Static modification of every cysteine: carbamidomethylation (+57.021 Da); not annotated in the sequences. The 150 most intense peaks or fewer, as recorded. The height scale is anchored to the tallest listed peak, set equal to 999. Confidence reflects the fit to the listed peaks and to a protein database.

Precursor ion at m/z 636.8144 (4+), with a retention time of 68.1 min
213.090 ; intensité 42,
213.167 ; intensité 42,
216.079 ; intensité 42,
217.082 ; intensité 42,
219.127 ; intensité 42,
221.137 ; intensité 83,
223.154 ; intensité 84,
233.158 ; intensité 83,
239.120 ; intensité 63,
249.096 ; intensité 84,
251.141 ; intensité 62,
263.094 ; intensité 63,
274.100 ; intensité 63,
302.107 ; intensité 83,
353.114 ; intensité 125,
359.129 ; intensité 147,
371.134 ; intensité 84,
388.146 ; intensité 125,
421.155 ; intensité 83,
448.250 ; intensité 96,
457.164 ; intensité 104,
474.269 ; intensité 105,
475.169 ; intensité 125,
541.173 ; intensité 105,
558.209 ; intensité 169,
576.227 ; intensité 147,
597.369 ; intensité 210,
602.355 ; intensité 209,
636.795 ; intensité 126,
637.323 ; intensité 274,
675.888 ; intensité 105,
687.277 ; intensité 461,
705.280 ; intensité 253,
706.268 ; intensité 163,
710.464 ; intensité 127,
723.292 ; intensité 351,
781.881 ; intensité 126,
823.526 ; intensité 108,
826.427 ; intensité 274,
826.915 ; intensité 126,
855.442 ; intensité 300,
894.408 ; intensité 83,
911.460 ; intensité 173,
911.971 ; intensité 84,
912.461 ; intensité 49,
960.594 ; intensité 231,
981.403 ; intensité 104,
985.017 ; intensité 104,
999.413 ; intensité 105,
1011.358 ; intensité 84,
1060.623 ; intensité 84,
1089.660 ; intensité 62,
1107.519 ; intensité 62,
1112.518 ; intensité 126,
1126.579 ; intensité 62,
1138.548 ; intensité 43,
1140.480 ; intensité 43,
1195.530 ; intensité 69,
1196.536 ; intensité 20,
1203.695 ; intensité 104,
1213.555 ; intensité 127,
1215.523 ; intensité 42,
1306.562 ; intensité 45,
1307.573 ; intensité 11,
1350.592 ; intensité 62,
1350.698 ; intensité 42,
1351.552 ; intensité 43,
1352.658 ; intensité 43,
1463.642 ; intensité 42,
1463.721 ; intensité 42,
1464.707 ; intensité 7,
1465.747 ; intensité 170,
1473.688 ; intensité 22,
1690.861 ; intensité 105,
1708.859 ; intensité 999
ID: STNGDTFLGGEDFDQHLLTHIVK [99%]
Modifications: none
Molecular formula: C112H170N30O38
Calculated mass: 2543.2292 Da
Precursor mass error: -0.3 ppm
Bonds covered: 11 of 22
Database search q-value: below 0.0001
Measured neutral mass: 2543.228 Da
Order not fixed by the main ion series: S1-D5, G10-D12, D14-Q15, T19-K23
Assignments:
DT internal	217.082
TNGD internal	388.146
b5-H2O	457.164
b5	475.169
b6-H2O	558.209
b6	576.227
y5	597.369
y10++	602.355
y11++	675.888
b7-H2O	705.280
b7-NH3	706.268
y6	710.464
b7	723.292
y7	823.526
y14++	826.427
y8	960.594
y17++	985.017
y10	1203.695
y15-H2O	1690.861
y15	1708.859

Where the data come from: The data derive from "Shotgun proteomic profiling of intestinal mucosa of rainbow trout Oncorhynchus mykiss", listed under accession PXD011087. Sample from Oncorhynchus mykiss. Sample conditions: material: posterior intestinal mucosa; treatment: Yersinia ruckeri biotype 2 (A7959-11) bath exposure; time: 3 days post exposure; extract: FASP tryptic digest. The protease here was trypsin. Recorded on TripleTOF 5600.